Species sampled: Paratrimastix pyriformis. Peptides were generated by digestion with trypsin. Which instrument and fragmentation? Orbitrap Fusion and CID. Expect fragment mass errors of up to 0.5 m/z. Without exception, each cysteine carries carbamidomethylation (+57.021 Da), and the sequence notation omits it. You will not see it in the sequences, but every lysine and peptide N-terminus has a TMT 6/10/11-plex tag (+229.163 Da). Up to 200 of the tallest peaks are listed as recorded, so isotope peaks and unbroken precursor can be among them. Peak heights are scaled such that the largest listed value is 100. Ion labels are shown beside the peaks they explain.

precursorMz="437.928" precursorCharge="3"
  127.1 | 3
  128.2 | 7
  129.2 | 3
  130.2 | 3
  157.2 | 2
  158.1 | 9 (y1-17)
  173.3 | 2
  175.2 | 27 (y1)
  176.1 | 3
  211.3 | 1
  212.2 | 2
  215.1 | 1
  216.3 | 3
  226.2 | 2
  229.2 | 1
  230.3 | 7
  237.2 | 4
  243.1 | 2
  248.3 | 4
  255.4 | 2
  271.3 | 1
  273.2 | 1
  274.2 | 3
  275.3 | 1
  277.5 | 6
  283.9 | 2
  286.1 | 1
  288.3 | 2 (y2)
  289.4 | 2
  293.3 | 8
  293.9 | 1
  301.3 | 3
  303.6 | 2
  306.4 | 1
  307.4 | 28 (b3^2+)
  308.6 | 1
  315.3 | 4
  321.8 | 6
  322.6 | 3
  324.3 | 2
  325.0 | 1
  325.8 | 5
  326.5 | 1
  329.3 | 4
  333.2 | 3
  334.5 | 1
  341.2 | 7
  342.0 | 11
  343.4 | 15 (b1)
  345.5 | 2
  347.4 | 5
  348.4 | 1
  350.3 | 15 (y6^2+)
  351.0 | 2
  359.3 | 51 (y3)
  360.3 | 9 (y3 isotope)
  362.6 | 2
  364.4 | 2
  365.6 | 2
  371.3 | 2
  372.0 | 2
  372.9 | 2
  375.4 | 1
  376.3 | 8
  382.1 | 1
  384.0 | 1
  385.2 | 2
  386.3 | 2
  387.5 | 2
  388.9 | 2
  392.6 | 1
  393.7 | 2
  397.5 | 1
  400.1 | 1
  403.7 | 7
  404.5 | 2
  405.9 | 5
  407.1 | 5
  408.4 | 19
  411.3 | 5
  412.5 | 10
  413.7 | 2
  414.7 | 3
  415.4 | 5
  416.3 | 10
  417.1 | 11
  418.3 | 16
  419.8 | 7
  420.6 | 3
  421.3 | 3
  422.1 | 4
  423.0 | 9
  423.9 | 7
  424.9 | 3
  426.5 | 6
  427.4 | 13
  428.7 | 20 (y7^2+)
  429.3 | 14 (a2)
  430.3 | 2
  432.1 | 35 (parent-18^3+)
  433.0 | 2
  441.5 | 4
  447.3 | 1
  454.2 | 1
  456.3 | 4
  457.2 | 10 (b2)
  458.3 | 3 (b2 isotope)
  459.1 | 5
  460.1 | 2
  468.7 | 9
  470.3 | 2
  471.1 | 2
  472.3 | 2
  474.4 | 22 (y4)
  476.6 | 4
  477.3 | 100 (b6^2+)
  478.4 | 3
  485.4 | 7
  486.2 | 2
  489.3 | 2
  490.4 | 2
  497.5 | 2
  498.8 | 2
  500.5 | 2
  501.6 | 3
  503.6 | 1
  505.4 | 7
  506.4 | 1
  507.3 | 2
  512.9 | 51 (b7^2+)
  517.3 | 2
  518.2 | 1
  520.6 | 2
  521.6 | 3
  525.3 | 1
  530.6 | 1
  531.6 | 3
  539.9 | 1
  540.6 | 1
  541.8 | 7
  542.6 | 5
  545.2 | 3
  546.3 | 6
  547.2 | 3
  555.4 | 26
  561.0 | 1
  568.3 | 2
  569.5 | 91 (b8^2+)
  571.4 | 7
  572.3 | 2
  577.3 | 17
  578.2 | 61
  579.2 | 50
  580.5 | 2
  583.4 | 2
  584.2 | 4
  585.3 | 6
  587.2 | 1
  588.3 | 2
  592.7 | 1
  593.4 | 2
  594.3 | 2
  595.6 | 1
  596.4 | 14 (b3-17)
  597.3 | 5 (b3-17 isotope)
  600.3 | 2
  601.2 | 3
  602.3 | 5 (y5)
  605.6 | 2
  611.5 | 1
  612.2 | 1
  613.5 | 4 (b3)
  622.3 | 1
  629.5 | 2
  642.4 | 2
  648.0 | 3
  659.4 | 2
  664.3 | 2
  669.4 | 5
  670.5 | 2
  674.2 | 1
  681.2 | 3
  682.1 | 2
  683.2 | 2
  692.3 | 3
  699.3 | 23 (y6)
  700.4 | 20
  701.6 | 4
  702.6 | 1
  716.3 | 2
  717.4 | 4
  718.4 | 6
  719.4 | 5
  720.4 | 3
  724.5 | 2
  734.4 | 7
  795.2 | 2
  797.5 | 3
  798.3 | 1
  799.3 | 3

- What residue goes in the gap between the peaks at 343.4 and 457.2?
  The residue mass of asparagine (N) is 114.0, which matches the gap of 113.8.

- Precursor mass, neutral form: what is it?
  Multiplying (m/z − 1.00728) by 3 gives a neutral mass of 1310.762 Da.

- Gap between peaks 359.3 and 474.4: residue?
  Taking the difference yields 115.1, in agreement with aspartate (D), residue mass 115.0.

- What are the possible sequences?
  LNRPQDALR (0.99)

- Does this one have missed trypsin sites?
  The peptide contains none.

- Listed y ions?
  y1, y2, y3, y4, y5, y6 and y7.